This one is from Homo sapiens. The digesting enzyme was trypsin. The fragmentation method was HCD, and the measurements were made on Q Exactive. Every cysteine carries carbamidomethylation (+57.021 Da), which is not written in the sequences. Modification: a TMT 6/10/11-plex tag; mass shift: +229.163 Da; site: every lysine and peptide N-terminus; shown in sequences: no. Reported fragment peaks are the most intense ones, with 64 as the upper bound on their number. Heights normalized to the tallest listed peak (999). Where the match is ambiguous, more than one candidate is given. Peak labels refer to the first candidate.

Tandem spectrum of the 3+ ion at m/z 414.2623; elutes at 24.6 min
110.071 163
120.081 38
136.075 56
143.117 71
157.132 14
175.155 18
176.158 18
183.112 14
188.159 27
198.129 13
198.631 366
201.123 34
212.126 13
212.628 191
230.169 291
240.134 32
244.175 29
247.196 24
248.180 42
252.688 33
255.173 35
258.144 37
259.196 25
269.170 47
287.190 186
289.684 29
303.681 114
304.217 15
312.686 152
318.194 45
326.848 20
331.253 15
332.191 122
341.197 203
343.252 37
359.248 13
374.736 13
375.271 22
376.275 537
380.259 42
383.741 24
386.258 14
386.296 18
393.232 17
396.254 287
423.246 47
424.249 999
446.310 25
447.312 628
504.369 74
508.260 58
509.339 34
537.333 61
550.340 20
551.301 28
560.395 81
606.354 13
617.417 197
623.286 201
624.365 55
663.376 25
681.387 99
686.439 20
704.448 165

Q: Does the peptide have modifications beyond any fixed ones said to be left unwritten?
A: No reportable modification.

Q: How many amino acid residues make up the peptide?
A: 8 residues long.

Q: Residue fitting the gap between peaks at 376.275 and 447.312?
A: The spacing comes out at 71.037. That corresponds to alanine (A), residue mass 71.037.

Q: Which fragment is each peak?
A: 376.28 y1; 447.31 y2; 560.40 y3; 617.42 y4; 704.45 y5; 287.19 b1; 424.25 b2; 212.63 b2++; 537.33 b3; 269.17 b3++; 624.37 b4; 312.69 b4++; 681.39 b5; 341.20 b5++; 359.25 y1-NH3; 686.44 y5-H2O; 606.35 b4-H2O; 303.68 b4-H2O++; 663.38 b5-H2O; 332.19 b5-H2O++; 259.20 a1; 396.25 a2; 509.34 a3; 183.11 int LS-H2O; 201.12 int LS; 240.13 int LSG-H2O; 258.14 int LSG; 110.07 imm. H; 230.17 tag ion

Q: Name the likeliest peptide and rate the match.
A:
- GHLSGLAK (99%)

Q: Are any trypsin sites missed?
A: Zero.

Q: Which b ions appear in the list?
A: b1, b2, b3, b4 and b5.